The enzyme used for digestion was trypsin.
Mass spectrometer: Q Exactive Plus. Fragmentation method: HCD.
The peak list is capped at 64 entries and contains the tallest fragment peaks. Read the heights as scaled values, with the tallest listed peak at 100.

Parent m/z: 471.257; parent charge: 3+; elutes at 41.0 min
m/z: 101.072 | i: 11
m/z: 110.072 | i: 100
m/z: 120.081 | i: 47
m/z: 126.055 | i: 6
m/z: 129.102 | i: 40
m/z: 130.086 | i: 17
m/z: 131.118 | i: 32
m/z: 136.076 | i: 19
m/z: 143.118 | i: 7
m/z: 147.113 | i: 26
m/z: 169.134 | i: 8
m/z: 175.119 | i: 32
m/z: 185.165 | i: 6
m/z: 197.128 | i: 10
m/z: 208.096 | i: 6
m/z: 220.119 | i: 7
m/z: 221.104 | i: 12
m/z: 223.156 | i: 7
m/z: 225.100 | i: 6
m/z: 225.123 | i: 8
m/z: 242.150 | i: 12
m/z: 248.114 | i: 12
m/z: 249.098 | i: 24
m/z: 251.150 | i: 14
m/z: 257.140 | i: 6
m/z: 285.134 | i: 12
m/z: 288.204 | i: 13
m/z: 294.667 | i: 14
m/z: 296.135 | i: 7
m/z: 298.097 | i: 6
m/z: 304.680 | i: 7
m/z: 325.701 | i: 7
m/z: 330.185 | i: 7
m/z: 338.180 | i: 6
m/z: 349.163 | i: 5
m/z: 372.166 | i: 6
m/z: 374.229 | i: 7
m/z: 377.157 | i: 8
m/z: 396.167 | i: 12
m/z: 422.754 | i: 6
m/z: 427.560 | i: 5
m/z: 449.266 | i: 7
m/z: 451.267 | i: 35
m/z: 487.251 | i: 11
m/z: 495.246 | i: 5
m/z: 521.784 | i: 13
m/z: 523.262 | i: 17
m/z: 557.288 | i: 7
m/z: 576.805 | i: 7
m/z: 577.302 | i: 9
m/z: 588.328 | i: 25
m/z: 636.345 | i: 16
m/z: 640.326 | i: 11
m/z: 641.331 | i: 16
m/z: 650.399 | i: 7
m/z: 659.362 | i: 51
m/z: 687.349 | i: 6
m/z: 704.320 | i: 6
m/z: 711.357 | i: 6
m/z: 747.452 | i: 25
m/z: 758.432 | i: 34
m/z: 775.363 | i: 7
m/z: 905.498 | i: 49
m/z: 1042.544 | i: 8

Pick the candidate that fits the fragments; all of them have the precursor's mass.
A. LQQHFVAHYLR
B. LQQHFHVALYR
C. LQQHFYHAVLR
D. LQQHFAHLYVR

A = LQQHFVAHYLR. Match counts for b and y ions: 11 for A, 8 for B, 7 for C and 6 for D.

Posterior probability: 0.99
Matched peaks: Q immonium = 101.072 | H immonium = 110.072 | F immonium = 120.081 | Y immonium = 136.076 | y1 = 175.119 | b2-NH3 = 225.123 | b2 = 242.150 | internal HF-CO = 257.140 | internal HF = 285.134 | y2 = 288.204 | y4^2 = 294.667 | y5^2 = 330.185 | internal AHY = 372.166 | y3 = 451.267 | y8^2 = 521.784 | y9-NH3^2 = 577.302 | y4 = 588.328 | y10-NH3^2 = 641.331 | y5 = 659.362 | y6 = 758.432 | y7 = 905.498